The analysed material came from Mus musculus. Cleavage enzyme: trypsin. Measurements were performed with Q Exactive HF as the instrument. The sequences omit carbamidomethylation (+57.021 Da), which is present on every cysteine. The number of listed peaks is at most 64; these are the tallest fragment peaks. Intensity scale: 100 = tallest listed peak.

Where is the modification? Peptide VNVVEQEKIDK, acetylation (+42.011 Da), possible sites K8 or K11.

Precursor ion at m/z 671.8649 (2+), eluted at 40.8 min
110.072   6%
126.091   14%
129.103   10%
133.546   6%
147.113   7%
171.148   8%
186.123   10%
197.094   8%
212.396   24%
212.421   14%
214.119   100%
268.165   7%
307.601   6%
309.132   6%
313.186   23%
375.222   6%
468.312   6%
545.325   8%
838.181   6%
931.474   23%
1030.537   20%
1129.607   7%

The peptide is VNVVEQEK[Acetyl]IDK; the site is K8. The evidence from y1 at 147.113 and y3 at 375.222 fits K8 and not K11.

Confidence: very high
Fragment ions:
147.113 → y1
375.222 → y3
545.325 → y4
931.474 → y7
1030.537 → y8
1129.607 → y9
214.119 → b2
313.186 → b3
129.103 → y1-H2O
197.094 → b2-NH3
186.123 → a2
126.091 → imm(K(ac)-NH3)